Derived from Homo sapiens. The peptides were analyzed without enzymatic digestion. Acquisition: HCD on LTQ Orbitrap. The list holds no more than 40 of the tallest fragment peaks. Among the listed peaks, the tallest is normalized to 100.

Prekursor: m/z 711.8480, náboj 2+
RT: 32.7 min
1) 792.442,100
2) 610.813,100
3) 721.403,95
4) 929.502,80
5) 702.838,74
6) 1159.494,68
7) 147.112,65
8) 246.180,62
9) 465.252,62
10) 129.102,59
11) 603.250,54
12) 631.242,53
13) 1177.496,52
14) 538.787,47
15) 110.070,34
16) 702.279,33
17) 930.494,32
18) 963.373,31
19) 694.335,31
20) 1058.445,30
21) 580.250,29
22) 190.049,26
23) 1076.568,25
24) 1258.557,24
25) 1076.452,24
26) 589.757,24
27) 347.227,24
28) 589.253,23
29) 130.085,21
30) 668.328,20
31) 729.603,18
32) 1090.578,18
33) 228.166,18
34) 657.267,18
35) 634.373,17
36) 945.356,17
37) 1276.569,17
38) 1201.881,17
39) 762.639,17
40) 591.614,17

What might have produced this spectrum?
SDGSFHASSSLTVK
How sure: 99%
Also possible: nothing close

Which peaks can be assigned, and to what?
110.07: imm H; 129.10: y1-H2O; 130.09: y1-NH3; 147.11: y1; 228.17: y2-H2O; 246.18: y2; 347.23: y3; 465.25: y9++; 538.79: y10++; 580.25: b12-H2O++; 589.25: b12++; 589.76: b12++ isotope; 603.25: a6; 610.81: y12++; 631.24: b6; 634.37: y6; 668.33: y13++; 702.28: b7; 702.84: precursor-H2O++; 721.40: y7; 792.44: y8; 929.50: y9; 930.49: y9 isotope; 945.36: b10-H2O; 963.37: b10; 1058.45: b11-H2O; 1076.45: b11; 1076.57: y10; 1159.49: b12-H2O; 1177.50: b12; 1258.56: b13-H2O; 1276.57: b13

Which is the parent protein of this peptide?
IgG receptor FcRn large subunit p51 (FCGRT, P55899), residues 253 to 266.

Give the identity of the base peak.
The peak at m/z 792.442 is assigned to y8, which represents the last 8 residues (ASSSLTVK), charge 1+.

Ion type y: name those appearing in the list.
y1, y2, y3, y6, y7, y8, y9, y10, y12 and y13.

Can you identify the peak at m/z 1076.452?
m/z 1076.452 corresponds to b11, i.e. the first 11 residues (SDGSFHASSSL), charge 1+.